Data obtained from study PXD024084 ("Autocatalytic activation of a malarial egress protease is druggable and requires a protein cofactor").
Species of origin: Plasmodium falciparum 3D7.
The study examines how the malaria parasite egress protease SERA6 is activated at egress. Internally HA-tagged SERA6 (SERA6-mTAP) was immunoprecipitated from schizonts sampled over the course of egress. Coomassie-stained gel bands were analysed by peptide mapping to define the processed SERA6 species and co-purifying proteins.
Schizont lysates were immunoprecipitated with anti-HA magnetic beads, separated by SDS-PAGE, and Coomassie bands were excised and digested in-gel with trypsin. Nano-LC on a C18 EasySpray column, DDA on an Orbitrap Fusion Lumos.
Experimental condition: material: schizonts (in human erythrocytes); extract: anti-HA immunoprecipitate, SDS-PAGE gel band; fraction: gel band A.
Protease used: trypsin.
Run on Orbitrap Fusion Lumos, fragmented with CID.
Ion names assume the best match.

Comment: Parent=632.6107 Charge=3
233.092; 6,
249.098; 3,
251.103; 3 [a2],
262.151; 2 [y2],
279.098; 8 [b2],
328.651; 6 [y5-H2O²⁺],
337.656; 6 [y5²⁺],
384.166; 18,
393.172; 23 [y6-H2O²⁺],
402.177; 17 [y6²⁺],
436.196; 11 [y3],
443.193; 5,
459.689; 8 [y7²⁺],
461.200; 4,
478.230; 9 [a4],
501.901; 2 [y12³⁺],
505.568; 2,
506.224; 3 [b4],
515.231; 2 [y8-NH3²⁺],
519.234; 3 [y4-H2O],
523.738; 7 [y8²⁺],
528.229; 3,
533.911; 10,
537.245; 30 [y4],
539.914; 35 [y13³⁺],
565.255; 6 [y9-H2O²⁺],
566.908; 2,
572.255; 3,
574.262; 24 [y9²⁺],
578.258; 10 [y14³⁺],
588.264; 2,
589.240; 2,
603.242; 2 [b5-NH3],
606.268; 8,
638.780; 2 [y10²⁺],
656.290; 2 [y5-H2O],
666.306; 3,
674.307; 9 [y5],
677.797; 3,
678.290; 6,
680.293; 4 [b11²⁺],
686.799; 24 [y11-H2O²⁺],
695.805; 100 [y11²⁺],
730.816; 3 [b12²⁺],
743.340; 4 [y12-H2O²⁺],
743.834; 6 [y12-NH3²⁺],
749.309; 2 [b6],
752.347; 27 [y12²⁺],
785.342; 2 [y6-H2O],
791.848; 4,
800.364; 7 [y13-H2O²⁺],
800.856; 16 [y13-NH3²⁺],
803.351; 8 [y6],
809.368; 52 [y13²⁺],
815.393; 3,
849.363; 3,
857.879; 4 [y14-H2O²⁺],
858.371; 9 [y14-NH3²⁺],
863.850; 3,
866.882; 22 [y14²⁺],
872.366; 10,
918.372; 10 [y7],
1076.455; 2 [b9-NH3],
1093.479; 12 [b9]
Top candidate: YDNINETKDEHTC(+71.04)SR
How sure: fairly confident
Modified residues: propionamide on C13
Calculated mass: 1894.8116 Da
Bond coverage: 13 of 14
Protein's organism: Plasmodium falciparum